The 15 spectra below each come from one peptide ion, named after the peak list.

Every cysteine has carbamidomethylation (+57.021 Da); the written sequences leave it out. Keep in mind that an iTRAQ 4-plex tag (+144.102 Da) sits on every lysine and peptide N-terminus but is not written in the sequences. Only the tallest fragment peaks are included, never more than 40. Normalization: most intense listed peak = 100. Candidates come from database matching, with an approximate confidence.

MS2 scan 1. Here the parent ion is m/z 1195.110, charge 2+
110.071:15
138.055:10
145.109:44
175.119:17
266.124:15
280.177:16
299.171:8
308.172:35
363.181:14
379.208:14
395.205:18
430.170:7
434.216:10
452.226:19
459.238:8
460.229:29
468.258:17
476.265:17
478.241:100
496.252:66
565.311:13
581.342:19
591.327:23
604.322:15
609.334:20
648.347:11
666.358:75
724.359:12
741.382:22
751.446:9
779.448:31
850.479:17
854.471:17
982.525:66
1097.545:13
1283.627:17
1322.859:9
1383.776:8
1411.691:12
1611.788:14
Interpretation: YSTIGLAQQWDQLHQLGMR
Est. probability: 0.99
Runners-up: nothing close
Fragment ions: 175.119 (y1 +R) | 363.181 (y3 +GM) | 476.265 (y4 +L) | 604.322 (y5 +Q) | 741.382 (y6 +H) | 854.471 (y7 +L) | 982.525 (y8 +Q) | 1097.545 (y9 +D) | 1283.627 (y10 +W) | 1411.691 (y11 +Q) | 308.172 (b1 +Y) | 395.205 (b2 +S) | 496.252 (b3 +T) | 609.334 (b4 +I) | 666.358 (b5 +G) | 779.448 (b6 +L) | 850.479 (b7 +A) | 459.238 (y4-NH3) | 724.359 (y6-NH3) | 478.241 (b3-H2O) | 591.327 (b4-H2O) | 648.347 (b5-H2O) | 280.177 (a1) | 468.258 (a3) | 581.342 (a4) | 751.446 (a6) | 266.124 (int HQ) | 299.171 (int QLG) | 379.208 (int QLH) | 430.170 (int QWD) | 110.071 (imm(H)) | 145.109 (tag ion)

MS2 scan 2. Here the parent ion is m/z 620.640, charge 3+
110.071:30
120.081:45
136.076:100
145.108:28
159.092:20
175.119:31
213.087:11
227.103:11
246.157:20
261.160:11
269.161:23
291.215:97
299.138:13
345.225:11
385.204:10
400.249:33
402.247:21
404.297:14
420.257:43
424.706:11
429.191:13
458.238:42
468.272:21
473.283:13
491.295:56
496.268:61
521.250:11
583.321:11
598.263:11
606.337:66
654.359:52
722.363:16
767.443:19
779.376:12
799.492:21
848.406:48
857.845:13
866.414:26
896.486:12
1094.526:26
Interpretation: LSFNPTQLEEQCHI
Est. probability: 0.90
Runners-up: nothing close
Fragment ions: 269.161 (y2 +HI) | 429.191 (y3 +C) | 345.225 (b2 +LS) | 606.337 (b4 +FN) | 110.071 (imm(H)) | 120.081 (imm(F)) | 145.108 (tag ion)

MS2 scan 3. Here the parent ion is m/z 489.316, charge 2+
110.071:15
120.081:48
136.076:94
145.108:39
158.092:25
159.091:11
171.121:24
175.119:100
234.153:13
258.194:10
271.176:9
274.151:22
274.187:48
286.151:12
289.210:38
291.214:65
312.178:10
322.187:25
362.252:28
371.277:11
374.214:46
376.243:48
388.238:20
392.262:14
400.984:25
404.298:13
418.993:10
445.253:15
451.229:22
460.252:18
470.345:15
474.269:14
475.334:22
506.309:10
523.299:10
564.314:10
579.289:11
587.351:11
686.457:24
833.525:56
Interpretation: FTLLALR
Est. probability: 0.95
Runners-up: nothing close
Fragment ions: 175.119 (y1 +R) | 686.457 (y6) | 506.309 (b3 +FTL) | 158.092 (y1-NH3) | 271.176 (y2-NH3) | 120.081 (imm(F)) | 145.108 (tag ion)

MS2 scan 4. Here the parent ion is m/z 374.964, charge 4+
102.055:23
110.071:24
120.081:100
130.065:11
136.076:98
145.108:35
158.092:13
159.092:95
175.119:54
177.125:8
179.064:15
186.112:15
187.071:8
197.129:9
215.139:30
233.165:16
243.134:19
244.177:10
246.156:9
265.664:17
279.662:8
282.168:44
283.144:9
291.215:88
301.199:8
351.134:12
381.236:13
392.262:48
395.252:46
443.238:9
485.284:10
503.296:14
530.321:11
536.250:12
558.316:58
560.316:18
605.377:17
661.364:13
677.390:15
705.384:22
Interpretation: HIYFITGETK
Est. probability: 0.99
Runners-up: nothing close
Fragment ions: 291.215 (y1 +K) | 392.262 (y2 +T) | 282.168 (b1 +H) | 395.252 (b2 +I) | 558.316 (b3 +Y) | 279.662 (b3 2+) | 705.384 (b4 +F) | 503.296 (y3-H2O) | 560.316 (y4-H2O) | 661.364 (y5-H2O) | 530.321 (a3) | 677.390 (a4) | 187.071 (int GE) | 197.129 (int IT-H2O) | 215.139 (int IT) | 102.055 (imm(E)) | 110.071 (imm(H)) | 120.081 (imm(F)) | 136.076 (imm(Y)) | 145.108 (tag ion)

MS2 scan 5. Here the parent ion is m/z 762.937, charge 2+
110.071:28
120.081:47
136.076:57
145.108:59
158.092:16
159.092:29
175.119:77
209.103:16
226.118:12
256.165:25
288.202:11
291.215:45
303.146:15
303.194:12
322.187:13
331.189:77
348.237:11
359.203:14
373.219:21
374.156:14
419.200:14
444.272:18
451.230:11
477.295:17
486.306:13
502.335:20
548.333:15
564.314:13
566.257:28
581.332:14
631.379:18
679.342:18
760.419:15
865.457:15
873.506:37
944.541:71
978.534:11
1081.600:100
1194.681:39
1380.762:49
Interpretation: WIHALEETILR
Est. probability: 0.99
Runners-up: nothing close
Fragment ions: 175.119 (y1 +R) | 288.202 (y2 +L) | 502.335 (y4 +TI) | 631.379 (y5 +E) | 760.419 (y6 +E) | 873.506 (y7 +L) | 944.541 (y8 +A) | 1081.600 (y9 +H) | 1194.681 (y10 +I) | 331.189 (b1 +W) | 444.272 (b2 +I) | 581.332 (b3 +H) | 158.092 (y1-NH3) | 303.194 (a1) | 209.103 (int HA) | 322.187 (int IHA) | 451.230 (int HALE) | 110.071 (imm(H)) | 159.092 (imm(W)) | 145.108 (tag ion)

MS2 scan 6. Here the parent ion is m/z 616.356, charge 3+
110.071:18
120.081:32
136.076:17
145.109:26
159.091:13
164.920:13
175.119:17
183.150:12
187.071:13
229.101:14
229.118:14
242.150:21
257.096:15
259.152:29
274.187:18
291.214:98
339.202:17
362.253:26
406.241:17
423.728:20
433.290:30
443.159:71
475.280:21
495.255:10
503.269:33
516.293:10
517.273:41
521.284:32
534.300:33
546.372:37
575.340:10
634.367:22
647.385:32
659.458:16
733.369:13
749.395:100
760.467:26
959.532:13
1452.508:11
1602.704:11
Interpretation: QTFIDPLQLLQDK
Est. probability: 0.99
Runners-up: nothing close
Fragment ions: 291.214 (y1 +K) | 406.241 (y2 +D) | 534.300 (y3 +Q) | 647.385 (y4 +L) | 760.467 (y5 +L) | 521.284 (b3 +QTF) | 634.367 (b4 +I) | 749.395 (b5 +D) | 959.532 (b7 +PL) | 274.187 (y1-NH3) | 516.293 (y3-H2O) | 517.273 (y3-NH3) | 503.269 (b3-H2O) | 229.118 (int ID) | 242.150 (int LQ) | 339.202 (int PLQ) | 120.081 (imm(F)) | 145.109 (tag ion)

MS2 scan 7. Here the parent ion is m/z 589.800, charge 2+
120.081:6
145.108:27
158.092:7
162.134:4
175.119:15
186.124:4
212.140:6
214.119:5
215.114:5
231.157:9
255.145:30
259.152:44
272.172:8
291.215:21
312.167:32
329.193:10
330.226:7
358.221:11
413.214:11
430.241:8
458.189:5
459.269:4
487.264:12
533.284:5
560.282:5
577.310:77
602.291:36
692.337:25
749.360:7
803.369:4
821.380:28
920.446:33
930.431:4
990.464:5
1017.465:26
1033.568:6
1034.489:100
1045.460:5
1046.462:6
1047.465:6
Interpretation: NVEDFTGPR
Est. probability: 0.99
Runners-up: nothing close
Fragment ions: 175.119 (y1 +R) | 272.172 (y2 +P) | 329.193 (y3 +G) | 430.241 (y4 +T) | 577.310 (y5 +F) | 692.337 (y6 +D) | 821.380 (y7 +E) | 920.446 (y8 +V) | 259.152 (b1 +N) | 358.221 (b2 +V) | 487.264 (b3 +E) | 602.291 (b4 +D) | 749.360 (b5 +F) | 158.092 (y1-NH3) | 255.145 (y2-NH3) | 312.167 (y3-NH3) | 413.214 (y4-NH3) | 560.282 (y5-NH3) | 803.369 (y7-H2O) | 231.157 (a1) | 330.226 (a2) | 459.269 (a3) | 120.081 (imm(F)) | 145.108 (tag ion)

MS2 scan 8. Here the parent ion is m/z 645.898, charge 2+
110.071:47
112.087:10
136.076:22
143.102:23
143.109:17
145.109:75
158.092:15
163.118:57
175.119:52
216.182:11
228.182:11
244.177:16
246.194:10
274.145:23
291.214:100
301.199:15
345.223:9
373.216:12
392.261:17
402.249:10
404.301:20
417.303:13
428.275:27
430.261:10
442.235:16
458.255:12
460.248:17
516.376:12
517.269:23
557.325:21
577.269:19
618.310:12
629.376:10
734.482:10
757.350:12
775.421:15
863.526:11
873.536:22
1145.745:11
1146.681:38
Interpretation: KVFAEHK
Est. probability: 0.98
Runners-up: nothing close
Fragment ions: 291.214 (y1 +K) | 428.275 (y2 +H) | 557.325 (y3 +E) | 775.421 (y5 +FA) | 417.303 (b1 +K) | 516.376 (b2 +V) | 734.482 (b4 +FA) | 863.526 (b5 +E) | 110.071 (imm(H)) | 145.109 (tag ion)

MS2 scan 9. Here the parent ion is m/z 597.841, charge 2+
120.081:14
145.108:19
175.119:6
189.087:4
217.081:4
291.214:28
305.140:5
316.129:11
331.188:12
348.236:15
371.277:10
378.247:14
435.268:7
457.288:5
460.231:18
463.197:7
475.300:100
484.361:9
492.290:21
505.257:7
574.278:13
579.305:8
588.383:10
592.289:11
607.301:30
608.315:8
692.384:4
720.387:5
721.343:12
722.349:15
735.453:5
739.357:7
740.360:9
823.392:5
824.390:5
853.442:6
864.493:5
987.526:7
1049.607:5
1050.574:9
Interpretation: WEFIPSK
Est. probability: 0.99
Runners-up: nothing close
Fragment ions: 291.214 (y1 +K) | 378.247 (y2 +S) | 475.300 (y3 +P) | 588.383 (y4 +I) | 735.453 (y5 +F) | 864.493 (y6 +E) | 331.188 (b1 +W) | 460.231 (b2 +E) | 607.301 (b3 +F) | 720.387 (b4 +I) | 457.288 (y3-H2O) | 579.305 (a3) | 692.384 (a4) | 120.081 (imm(F)) | 145.108 (tag ion)

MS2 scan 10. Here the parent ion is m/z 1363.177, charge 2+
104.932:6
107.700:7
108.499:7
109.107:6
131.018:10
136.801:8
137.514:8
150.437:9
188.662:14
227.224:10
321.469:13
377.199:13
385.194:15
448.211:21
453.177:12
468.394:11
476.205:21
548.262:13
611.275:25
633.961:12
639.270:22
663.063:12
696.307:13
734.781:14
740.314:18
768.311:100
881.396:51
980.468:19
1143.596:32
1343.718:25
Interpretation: GNCYELVSTVDTVPVQSAVLCNR
Est. probability: 0.90
Runners-up: nothing close
Fragment ions: 1143.596 (y10) | 1343.718 (y12 +TV) | 476.205 (b3 +GNC) | 639.270 (b4 +Y) | 768.311 (b5 +E) | 881.396 (b6 +L) | 980.468 (b7 +V) | 448.211 (a3) | 611.275 (a4) | 740.314 (a5)

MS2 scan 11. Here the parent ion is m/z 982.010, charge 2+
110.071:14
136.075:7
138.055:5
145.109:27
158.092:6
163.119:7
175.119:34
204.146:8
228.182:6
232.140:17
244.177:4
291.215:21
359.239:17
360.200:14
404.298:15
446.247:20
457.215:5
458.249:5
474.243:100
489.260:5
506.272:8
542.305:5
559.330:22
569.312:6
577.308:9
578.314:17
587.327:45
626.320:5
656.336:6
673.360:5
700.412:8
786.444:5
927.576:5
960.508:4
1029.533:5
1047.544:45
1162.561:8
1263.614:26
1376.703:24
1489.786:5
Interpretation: SQNIITDSSSLNAEAIR
Est. probability: 0.99
Runners-up: nothing close
Fragment ions: 175.119 (y1 +R) | 359.239 (y3 +AI) | 673.360 (y6 +NAE) | 786.444 (y7 +L) | 960.508 (y9 +SS) | 1047.544 (y10 +S) | 1162.561 (y11 +D) | 1263.614 (y12 +T) | 1376.703 (y13 +I) | 1489.786 (y14 +I) | 232.140 (b1 +S) | 360.200 (b2 +Q) | 474.243 (b3 +N) | 587.327 (b4 +I) | 700.412 (b5 +I) | 158.092 (y1-NH3) | 656.336 (y6-NH3) | 1029.533 (y10-H2O) | 457.215 (b3-NH3) | 569.312 (b4-H2O) | 204.146 (a1) | 446.247 (a3) | 559.330 (a4) | 145.109 (tag ion)

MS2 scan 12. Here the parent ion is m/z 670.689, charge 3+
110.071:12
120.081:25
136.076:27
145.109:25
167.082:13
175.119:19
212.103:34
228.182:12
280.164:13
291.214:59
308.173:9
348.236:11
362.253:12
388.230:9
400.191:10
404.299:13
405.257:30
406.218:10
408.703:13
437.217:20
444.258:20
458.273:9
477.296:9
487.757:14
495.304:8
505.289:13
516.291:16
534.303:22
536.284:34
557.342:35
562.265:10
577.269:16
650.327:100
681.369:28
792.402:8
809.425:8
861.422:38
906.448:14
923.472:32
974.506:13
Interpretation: YEVNPNLINQFENK
Est. probability: 0.99
Runners-up: nothing close
Fragment ions: 291.214 (y1 +K) | 405.257 (y2 +N) | 534.303 (y3 +E) | 681.369 (y4 +F) | 809.425 (y5 +Q) | 923.472 (y6 +N) | 308.173 (b1 +Y) | 437.217 (b2 +E) | 536.284 (b3 +V) | 650.327 (b4 +N) | 861.422 (b6 +PN) | 974.506 (b7 +L) | 388.230 (y2-NH3) | 516.291 (y3-H2O) | 792.402 (y5-NH3) | 906.448 (y6-NH3) | 212.103 (int NP) | 120.081 (imm(F)) | 136.076 (imm(Y)) | 145.109 (tag ion)

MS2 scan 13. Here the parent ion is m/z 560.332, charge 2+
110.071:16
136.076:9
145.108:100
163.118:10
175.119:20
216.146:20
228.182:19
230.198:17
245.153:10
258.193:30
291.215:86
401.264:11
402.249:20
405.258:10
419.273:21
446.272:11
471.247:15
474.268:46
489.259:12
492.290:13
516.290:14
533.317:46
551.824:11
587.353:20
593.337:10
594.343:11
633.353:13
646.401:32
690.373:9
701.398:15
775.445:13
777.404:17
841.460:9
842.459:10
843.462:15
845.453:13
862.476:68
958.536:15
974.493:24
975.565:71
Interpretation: LSELNQK
Est. probability: 0.99
Runners-up: nothing close
Fragment ions: 291.215 (y1 +K) | 419.273 (y2 +Q) | 533.317 (y3 +N) | 646.401 (y4 +L) | 775.445 (y5 +E) | 862.476 (y6 +S) | 258.193 (b1 +L) | 474.268 (b3 +SE) | 587.353 (b4 +L) | 701.398 (b5 +N) | 401.264 (y2-H2O) | 402.249 (y2-NH3) | 516.290 (y3-NH3) | 845.453 (y6-NH3) | 230.198 (a1) | 446.272 (a3) | 551.824 (p-NH3 2+) | 145.108 (tag ion)

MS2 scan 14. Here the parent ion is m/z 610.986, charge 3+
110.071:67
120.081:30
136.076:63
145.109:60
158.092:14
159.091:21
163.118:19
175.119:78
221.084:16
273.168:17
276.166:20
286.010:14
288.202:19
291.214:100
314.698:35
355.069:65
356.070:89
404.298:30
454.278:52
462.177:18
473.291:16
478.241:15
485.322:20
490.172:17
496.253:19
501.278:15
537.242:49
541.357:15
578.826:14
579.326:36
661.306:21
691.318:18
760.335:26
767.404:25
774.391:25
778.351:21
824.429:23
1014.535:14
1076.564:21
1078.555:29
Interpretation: QIVQGCNILCATPGR
Est. probability: 0.90
Runners-up: nothing close
Fragment ions: 175.119 (y1 +R) | 501.278 (y5) | 661.306 (y6 +C) | 774.391 (y7 +L) | 273.168 (b1 +Q) | 485.322 (b3 +IV) | 158.092 (y1-NH3) | 145.109 (tag ion)

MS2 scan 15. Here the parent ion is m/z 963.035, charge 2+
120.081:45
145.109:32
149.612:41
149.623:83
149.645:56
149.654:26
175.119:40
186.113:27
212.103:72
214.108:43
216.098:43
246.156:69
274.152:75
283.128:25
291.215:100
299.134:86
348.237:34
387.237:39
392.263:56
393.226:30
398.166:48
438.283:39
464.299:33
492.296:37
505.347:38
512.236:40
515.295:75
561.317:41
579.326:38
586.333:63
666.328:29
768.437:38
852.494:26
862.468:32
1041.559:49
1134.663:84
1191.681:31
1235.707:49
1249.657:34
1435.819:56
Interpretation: ELQAISVPDFSGVFK
Est. probability: 0.90
Runners-up: nothing close
Fragment ions: 291.215 (y1 +K) | 438.283 (y2 +F) | 274.152 (b1 +E) | 387.237 (b2 +L) | 515.295 (b3 +Q) | 586.333 (b4 +A) | 768.437 (b6-H2O) | 246.156 (a1) | 120.081 (imm(F)) | 145.109 (tag ion)

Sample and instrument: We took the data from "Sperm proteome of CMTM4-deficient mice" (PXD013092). organism=Mus musculus. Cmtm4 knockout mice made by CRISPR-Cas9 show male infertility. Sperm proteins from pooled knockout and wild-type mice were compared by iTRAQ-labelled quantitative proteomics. Experimental condition: material: sperm; itraq mix: Cmtm4 knockout and wild type. The protease here was trypsin. The measurements were made on Q Exactive.